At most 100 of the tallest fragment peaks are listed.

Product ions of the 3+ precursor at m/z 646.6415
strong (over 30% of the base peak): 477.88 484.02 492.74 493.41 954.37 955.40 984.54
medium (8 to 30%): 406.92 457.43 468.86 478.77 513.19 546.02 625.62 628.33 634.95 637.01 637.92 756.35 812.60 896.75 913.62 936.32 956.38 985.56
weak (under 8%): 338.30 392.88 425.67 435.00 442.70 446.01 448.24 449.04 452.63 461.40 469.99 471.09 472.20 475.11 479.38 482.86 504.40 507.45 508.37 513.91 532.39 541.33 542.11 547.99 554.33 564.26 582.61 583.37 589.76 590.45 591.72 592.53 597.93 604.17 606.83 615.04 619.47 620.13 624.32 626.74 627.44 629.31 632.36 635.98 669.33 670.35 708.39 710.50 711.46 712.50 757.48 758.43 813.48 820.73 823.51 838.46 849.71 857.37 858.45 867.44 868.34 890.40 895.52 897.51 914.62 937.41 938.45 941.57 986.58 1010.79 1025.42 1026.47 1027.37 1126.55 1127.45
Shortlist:
* KGHYLNVTAPTSDEM[Oxidation]MK | 0.55
* KGHYLNVTAPTSDEMM[Oxidation]K | 0.45
Precursor neutral mass: 1936.903 Da
Peak assignments, taking the likeliest candidate: 554.33 (y4) | 669.33 (y5) | 756.35 (y6) | 857.37 (y7) | 954.37 (y8) | 477.88 (y8^2) | 1025.42 (y9) | 513.19 (y9^2) | 1126.55 (y10) | 812.60 (b7) | 406.92 (b7^2) | 913.62 (b8) | 457.43 (b8^2) | 984.54 (b9) | 492.74 (b9^2) | 468.86 (y8-H2O^2) | 484.02 (b9-H2O^2) | 896.75 (b16^2 or y16-H2O^2) | 813.48 (b7 M+1) | 858.45 (y7 M+1) | 914.62 (b8 M+1) | 955.40 (y8 M+1) | 985.56 (b9 M+1) | 1026.47 (y9 M+1) | 1127.45 (y10 M+1)

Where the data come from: Species listed for the study: Bathymodiolus thermophilus and Bathymodiolus azoricus. The sample was digested using trypsin. Low-resolution MS/MS; allow 0.5 m/z on fragment masses.